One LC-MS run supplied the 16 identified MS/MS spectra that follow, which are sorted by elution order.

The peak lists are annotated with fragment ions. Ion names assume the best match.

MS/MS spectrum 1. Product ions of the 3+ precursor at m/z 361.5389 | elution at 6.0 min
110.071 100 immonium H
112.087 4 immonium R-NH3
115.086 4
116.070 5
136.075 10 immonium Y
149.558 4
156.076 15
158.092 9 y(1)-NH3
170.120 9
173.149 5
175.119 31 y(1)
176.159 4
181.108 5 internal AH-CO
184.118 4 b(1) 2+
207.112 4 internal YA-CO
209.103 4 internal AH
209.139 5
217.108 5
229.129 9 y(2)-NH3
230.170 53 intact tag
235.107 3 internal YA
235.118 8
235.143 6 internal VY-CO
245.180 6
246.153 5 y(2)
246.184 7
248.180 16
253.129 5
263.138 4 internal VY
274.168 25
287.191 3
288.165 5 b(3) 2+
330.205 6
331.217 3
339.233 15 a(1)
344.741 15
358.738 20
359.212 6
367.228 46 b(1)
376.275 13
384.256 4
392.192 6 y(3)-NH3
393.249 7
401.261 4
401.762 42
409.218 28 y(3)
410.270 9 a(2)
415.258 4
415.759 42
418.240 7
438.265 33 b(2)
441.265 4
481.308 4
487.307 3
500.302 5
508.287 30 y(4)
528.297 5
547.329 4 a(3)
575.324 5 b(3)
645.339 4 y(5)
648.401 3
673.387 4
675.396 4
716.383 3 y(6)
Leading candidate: [TMT6plex]-HAHVYAR - 0.99
Molecular formula: C46[13C]4H76N15[15N]O11 | Neutral mass: 1081.595 Da | Residues the ladder does not order: none

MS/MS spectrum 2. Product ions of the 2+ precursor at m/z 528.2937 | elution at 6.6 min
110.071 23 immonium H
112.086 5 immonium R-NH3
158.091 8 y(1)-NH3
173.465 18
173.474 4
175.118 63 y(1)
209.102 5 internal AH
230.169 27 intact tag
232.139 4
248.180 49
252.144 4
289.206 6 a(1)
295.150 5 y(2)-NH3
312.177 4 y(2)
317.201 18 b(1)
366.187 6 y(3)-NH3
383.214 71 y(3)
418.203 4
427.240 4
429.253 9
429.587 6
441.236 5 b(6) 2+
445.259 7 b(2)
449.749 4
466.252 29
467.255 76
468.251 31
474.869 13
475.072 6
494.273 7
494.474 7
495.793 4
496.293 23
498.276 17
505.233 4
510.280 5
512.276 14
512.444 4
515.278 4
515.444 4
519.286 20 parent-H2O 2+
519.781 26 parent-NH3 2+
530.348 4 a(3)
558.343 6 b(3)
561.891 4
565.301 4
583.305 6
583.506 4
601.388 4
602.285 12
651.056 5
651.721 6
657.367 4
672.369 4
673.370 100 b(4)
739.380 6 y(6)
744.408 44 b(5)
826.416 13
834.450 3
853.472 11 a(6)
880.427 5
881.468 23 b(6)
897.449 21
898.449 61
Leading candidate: [TMT6plex]-SQLDAHR - 0.99
Molecular formula: C41[13C]4H75N14[15N]O14 | Neutral mass: 1054.573 Da | Residues the ladder does not order: none

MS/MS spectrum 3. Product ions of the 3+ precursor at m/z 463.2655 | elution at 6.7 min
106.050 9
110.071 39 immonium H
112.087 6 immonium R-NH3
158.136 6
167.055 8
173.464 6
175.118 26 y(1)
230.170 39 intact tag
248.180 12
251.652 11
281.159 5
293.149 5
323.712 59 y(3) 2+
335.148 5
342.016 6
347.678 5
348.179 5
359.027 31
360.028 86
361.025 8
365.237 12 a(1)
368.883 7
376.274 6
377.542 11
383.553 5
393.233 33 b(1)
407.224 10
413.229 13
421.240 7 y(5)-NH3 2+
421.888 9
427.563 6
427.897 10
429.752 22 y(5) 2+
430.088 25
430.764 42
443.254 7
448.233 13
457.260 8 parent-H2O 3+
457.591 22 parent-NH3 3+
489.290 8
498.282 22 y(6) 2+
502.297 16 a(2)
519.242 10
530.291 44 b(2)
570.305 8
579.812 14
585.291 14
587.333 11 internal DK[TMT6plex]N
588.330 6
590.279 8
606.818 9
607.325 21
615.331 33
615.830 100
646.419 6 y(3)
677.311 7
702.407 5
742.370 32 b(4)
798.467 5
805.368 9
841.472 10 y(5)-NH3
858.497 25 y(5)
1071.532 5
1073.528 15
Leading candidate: [TMT6plex]-YHPDK[TMT6plex]NR - 0.90
Molecular formula: C56[13C]8H100N16[15N]2O16 | Neutral mass: 1386.775 Da | Residues the ladder does not order: P3-D4, K5-N6
Apparently also in the isolation window: [TMT6plex]-EC[Carbamidomethyl]ASQHIC[Carbamidomethyl]R, charge 3, m/z 463.89; its peaks: y(2) 335.148, y(3) 448.233, b(2) 519.242, y(4) 585.291, b(3) 590.279, b(4) 677.311, b(5) 805.368

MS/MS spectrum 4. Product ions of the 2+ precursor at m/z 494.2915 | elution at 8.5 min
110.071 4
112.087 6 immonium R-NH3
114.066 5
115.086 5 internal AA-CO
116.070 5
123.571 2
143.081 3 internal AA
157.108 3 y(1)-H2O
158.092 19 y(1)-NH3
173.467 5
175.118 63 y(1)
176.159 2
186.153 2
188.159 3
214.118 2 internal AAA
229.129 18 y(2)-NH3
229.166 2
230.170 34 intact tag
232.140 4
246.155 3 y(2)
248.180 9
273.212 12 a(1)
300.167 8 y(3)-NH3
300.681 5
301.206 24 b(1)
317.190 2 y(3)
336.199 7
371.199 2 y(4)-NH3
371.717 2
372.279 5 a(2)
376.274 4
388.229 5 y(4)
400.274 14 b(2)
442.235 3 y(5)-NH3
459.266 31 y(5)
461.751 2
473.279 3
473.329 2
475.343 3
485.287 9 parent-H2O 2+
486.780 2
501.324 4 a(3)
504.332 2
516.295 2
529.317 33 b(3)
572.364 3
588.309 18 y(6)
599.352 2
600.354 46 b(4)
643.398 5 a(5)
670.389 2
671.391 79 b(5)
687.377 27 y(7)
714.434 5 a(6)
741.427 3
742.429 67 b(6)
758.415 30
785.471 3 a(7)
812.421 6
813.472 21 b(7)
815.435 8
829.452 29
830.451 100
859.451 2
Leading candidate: [TMT6plex]-AVEAAAAR - 0.99
Molecular formula: C39[13C]4H75N12[15N]O13 | Neutral mass: 986.568 Da | Residues the ladder does not order: none

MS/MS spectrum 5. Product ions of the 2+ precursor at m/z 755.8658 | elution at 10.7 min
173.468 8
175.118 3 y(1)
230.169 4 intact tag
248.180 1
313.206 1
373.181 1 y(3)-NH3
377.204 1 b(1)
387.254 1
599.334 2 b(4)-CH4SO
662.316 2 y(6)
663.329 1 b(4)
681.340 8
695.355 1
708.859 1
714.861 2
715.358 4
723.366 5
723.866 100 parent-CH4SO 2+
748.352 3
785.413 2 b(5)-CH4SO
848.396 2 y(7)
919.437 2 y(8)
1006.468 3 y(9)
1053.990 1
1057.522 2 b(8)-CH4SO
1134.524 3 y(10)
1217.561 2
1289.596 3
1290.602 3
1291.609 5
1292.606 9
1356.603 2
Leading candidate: [TMT6plex]-M[Oxidation]QSAWGSQSQR - 0.90
Molecular formula: C59[13C]4H100N19[15N]O21S | Neutral mass: 1509.717 Da | Residues the ladder does not order: G6-Q10

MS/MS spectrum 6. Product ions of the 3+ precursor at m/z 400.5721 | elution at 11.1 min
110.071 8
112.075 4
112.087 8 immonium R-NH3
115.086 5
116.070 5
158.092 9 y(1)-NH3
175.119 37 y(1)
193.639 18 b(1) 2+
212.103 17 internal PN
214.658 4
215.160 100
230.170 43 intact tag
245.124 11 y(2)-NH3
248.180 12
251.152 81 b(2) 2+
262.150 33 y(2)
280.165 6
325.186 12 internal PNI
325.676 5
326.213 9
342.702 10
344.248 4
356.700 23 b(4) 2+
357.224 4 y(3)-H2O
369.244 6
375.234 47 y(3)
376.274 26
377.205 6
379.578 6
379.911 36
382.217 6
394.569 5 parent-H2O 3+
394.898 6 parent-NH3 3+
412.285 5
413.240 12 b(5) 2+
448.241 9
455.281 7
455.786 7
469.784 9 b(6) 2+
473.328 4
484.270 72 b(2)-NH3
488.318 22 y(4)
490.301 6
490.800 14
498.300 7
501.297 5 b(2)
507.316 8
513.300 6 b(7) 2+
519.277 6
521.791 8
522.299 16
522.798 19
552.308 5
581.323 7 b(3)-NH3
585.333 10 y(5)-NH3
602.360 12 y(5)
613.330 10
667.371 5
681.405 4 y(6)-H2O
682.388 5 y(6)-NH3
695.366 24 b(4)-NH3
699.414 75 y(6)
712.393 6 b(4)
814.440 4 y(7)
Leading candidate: [TMT6plex]-RDPNILSR - 0.99
Molecular formula: C48[13C]4H91N16[15N]O15 | Neutral mass: 1198.694 Da | Residues the ladder does not order: none

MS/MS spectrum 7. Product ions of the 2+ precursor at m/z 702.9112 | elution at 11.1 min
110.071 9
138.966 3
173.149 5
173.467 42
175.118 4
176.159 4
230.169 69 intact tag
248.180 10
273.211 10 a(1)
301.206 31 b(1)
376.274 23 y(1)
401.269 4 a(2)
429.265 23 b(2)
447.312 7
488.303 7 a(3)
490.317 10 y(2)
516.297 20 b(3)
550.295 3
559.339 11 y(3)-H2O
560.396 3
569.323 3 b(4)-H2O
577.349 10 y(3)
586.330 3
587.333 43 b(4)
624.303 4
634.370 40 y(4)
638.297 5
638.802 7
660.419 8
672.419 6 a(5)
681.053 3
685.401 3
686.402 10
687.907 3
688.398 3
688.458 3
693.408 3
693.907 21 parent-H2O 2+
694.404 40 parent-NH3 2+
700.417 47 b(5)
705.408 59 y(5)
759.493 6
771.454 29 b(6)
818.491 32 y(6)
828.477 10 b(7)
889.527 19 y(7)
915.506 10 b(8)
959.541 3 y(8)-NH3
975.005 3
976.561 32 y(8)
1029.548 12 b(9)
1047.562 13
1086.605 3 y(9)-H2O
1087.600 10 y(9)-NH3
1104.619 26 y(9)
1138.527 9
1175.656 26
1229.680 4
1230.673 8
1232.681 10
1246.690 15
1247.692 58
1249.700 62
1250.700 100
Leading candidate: [TMT6plex]-AQSAIAGSNK[TMT6plex] - 0.99
Molecular formula: C54[13C]8H107N15[15N]2O19 | Neutral mass: 1403.808 Da | Residues the ladder does not order: none

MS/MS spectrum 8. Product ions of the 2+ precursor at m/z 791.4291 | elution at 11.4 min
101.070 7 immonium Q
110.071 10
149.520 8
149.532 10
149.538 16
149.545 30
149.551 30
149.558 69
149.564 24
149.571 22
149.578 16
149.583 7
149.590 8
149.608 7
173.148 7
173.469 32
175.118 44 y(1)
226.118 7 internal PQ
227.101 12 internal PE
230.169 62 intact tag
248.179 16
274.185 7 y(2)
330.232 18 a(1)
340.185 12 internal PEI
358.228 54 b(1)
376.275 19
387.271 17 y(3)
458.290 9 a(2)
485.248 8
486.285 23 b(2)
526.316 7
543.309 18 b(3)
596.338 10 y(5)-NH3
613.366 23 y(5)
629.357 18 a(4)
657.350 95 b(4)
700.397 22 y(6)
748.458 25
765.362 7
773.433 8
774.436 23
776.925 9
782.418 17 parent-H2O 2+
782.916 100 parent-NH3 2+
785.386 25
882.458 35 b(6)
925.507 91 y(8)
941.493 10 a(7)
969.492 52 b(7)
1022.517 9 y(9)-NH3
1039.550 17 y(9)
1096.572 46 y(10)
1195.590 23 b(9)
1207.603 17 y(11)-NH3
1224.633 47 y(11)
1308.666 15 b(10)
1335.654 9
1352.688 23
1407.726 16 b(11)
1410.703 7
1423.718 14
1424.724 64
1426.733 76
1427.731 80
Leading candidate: [TMT6plex]-QQGNPQSPEIVR - 0.99
Molecular formula: C64[13C]4H113N20[15N]O22 | Neutral mass: 1580.844 Da | Residues the ladder does not order: P5-Q6, P8-E9

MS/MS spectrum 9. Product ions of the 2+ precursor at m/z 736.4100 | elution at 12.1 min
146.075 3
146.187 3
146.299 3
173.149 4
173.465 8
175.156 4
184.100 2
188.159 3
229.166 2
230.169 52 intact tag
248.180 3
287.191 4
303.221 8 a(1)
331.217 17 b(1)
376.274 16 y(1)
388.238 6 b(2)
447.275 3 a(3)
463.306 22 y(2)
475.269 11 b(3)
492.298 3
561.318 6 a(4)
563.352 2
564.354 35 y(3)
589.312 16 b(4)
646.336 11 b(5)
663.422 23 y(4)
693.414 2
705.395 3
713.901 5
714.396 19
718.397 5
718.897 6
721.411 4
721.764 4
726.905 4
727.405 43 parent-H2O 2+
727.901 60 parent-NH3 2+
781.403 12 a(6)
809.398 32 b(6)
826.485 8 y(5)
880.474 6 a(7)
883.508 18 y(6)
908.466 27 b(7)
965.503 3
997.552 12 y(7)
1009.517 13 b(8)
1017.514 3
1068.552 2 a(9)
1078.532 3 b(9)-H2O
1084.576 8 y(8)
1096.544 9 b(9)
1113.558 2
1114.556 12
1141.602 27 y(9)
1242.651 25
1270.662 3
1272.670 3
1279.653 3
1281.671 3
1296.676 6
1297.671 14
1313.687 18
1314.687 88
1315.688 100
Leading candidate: [TMT6plex]-TGSNGYVTSK[TMT6plex] - 0.99
Molecular formula: C58[13C]8H108N14[15N]2O21 | Neutral mass: 1470.805 Da | Residues the ladder does not order: none

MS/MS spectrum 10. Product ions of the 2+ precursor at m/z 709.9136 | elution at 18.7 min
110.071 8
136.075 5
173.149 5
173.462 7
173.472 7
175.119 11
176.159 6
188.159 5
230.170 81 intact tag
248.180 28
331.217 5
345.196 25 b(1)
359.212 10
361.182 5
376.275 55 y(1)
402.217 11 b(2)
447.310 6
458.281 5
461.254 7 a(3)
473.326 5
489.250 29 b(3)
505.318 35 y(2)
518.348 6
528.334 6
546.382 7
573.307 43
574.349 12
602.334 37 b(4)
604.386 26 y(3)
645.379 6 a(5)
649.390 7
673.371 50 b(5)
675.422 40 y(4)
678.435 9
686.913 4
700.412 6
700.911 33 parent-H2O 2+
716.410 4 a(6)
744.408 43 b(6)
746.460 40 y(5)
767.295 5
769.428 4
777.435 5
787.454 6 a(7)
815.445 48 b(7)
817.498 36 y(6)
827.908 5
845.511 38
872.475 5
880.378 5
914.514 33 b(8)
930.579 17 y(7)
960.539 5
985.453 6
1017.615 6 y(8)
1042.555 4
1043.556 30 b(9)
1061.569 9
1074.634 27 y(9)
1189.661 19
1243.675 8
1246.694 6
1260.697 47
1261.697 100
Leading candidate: [TMT6plex]-DGSLAAAVEK[TMT6plex] - 0.99
Molecular formula: C56[13C]8H109N13[15N]2O20 | Neutral mass: 1417.813 Da | Residues the ladder does not order: none

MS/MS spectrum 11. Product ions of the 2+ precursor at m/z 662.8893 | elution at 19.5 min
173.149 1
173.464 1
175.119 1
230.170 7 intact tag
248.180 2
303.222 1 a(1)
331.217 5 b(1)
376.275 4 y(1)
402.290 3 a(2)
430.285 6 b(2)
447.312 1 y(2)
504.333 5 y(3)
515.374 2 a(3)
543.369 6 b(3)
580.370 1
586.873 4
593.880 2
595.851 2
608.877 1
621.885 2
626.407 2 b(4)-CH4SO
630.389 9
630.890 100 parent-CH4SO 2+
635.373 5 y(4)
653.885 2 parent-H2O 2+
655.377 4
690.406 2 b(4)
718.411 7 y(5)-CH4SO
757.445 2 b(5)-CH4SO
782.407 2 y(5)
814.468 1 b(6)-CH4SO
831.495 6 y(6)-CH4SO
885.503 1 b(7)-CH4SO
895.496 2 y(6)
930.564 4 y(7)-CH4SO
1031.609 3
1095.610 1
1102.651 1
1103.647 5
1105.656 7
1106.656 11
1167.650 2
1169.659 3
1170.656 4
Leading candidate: [TMT6plex]-TVLM[Oxidation]MGAK[TMT6plex] - 0.99
Molecular formula: C52[13C]8H107N11[15N]2O15S2 | Neutral mass: 1323.764 Da | Residues the ladder does not order: none

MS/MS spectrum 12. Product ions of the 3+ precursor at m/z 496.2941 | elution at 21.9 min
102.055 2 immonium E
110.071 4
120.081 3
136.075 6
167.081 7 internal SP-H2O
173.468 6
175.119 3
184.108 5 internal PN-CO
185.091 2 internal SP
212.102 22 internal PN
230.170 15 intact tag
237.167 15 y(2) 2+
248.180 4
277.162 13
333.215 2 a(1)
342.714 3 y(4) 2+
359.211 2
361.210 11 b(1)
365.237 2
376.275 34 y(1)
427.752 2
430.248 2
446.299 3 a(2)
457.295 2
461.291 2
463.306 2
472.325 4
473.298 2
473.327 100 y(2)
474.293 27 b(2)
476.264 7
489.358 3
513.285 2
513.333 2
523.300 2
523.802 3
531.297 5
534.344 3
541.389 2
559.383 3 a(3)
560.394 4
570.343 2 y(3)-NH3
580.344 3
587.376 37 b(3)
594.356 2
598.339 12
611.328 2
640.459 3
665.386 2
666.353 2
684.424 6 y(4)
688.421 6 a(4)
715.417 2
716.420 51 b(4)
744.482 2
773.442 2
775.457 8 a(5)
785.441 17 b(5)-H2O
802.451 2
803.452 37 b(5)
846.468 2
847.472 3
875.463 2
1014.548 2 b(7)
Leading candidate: [TMT6plex]-MLLESPNPK[TMT6plex] - 0.99
Molecular formula: C61[13C]8H117N13[15N]2O18S | Neutral mass: 1485.860 Da | Residues the ladder does not order: P6-N7

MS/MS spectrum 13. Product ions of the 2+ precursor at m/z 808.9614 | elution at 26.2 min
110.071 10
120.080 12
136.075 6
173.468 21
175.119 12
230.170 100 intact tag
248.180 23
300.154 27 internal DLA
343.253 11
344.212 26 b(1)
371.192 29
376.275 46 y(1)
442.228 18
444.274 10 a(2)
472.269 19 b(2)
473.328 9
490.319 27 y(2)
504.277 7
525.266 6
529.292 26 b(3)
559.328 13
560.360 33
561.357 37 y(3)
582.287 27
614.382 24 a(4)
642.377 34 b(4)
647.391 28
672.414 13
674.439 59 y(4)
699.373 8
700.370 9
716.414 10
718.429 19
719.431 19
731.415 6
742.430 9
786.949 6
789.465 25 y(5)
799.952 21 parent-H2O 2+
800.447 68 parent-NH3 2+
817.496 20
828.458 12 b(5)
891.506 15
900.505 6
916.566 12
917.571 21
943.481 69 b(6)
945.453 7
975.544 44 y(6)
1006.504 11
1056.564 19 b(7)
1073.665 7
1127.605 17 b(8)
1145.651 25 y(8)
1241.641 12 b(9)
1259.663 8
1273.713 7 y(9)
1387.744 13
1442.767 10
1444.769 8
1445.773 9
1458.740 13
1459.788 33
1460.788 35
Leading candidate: [TMT6plex]-NQGIWDLANK[TMT6plex] - 0.99
Molecular formula: C67[13C]8H119N17[15N]2O20 | Neutral mass: 1615.908 Da | Residues the ladder does not order: none

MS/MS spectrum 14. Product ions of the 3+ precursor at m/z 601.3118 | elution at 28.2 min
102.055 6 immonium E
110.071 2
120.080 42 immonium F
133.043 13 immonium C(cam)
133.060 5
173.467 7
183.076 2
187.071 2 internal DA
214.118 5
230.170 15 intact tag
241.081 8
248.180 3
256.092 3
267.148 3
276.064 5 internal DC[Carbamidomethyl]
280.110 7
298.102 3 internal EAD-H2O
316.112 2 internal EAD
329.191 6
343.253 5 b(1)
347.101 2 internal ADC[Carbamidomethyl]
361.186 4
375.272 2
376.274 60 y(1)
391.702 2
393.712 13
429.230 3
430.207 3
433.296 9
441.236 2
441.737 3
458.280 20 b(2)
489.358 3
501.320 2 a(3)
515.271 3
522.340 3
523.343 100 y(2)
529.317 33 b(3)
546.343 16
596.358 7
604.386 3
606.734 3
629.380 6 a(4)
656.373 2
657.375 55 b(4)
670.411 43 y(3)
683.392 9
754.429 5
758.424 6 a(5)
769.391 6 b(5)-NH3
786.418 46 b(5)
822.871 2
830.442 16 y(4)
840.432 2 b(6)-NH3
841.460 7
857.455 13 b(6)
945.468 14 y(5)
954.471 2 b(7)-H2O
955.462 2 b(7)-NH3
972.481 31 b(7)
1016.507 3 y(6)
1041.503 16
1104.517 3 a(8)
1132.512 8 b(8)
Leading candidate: [TMT6plex]-LDAQEADC[Carbamidomethyl]FFK[TMT6plex] - 0.99
Molecular formula: C75[13C]8H126N16[15N]2O24S | Neutral mass: 1800.914 Da | Residues the ladder does not order: none

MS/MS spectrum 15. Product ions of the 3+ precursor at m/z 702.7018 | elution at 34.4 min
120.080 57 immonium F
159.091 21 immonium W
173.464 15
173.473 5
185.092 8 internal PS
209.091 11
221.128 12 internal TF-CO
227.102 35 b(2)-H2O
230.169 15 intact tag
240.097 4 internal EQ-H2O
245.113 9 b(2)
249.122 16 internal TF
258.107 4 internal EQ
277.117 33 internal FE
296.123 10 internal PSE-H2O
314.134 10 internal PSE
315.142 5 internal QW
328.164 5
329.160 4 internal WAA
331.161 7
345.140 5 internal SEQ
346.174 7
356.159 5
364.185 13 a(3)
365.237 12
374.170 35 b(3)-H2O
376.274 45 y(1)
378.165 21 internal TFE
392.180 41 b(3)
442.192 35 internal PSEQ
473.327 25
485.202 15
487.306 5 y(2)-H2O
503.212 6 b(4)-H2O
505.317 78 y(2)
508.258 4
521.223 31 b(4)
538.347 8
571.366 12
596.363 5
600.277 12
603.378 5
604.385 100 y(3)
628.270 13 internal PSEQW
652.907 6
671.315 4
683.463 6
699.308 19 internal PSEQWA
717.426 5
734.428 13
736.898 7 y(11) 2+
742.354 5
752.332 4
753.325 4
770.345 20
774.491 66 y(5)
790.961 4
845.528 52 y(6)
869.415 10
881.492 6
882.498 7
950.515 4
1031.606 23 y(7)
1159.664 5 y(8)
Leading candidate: [Acetyl]-TTFEIPSEQWAAVVEK[TMT6plex] - 0.99
Molecular formula: C94[13C]4H149N20[15N]O30 | Neutral mass: 2105.084 Da | Residues the ladder does not order: T1-T2, P6-E8, A12-V13

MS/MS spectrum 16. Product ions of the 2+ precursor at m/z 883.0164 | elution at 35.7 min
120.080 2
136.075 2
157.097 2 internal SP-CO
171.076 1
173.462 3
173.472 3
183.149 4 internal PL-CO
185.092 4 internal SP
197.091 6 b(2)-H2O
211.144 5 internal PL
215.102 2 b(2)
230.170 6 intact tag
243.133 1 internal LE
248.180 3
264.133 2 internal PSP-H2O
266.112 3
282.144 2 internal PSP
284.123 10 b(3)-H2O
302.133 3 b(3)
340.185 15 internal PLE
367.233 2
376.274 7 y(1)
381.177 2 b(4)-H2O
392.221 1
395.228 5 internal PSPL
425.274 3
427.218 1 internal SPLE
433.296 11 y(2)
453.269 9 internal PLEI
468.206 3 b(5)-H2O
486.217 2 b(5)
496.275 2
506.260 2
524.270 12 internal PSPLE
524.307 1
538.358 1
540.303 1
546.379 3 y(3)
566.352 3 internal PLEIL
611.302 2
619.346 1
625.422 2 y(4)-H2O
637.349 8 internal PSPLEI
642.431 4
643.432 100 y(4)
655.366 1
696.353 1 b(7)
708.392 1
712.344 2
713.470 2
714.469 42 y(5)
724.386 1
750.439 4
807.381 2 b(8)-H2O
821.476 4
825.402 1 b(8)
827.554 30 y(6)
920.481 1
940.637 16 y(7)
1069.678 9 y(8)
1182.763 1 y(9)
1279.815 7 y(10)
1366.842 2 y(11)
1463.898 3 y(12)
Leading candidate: [Acetyl]-ATSPSPLEILAPLGK[TMT6plex] - 0.99
Molecular formula: C78[13C]4H138N17[15N]O24 | Neutral mass: 1764.018 Da | Residues the ladder does not order: A1-T2

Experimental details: Organism(s): Thermochaetoides thermophila. The sample: strain: CGMCC 3.17990; material: mycelium; medium: CCM medium; time: 3 days growth; temperature: 30, 50 and 55 °C mixed in one TMT set; fraction: 12. Digestion protease: trypsin. MS/MS on Q Exactive Plus, fragmentation by HCD.